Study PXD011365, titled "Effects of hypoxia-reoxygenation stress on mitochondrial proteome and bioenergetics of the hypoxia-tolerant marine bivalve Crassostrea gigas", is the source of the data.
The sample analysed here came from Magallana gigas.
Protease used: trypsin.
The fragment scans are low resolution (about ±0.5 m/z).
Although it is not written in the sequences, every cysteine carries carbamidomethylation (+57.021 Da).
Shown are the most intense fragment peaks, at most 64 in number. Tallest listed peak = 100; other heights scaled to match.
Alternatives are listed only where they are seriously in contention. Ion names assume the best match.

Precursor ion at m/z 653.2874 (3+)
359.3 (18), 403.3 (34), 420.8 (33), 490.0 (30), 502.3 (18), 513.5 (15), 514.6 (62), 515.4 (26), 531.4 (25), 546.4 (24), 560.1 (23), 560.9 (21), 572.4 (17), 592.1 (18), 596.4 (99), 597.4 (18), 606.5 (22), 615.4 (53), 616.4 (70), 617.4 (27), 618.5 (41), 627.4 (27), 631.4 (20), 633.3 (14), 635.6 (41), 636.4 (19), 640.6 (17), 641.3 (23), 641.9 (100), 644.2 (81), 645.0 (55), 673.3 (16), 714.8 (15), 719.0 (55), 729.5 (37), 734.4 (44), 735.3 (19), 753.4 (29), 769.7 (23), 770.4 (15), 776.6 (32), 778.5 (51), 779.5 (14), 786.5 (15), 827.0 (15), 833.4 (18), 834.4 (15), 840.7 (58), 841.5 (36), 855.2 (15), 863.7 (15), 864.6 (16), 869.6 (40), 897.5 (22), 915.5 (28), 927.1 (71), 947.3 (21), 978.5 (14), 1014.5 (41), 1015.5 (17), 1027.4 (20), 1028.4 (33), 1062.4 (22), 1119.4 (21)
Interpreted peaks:
y(3): 403.3
y(4): 502.3
y(5): 616.4
y(6): 729.5
y(10)(2+): 627.4
b(6): 592.1
b(11)(2+): 615.4
b(14)(2+): 778.5
b(11)-H2O(2+): 606.5
y(5) isotope: 617.4
Leading candidate: ACTSGDLCSNYLNVNNR
Posterior probability: 90%
Modifications: only the fixed ones
Calculated mass: 1956.8418 Da
Share of listed intensity explained: 18%
Bond coverage: 6 of 16
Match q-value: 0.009
From protein: Metabotropic glutamate receptor 2 (CGI_10007225, K1QQK5)
Position in protein: 335-351
Taxon: Magallana gigas
Residues the ladder does not order: A1-D6, C8-Y11, N15-R17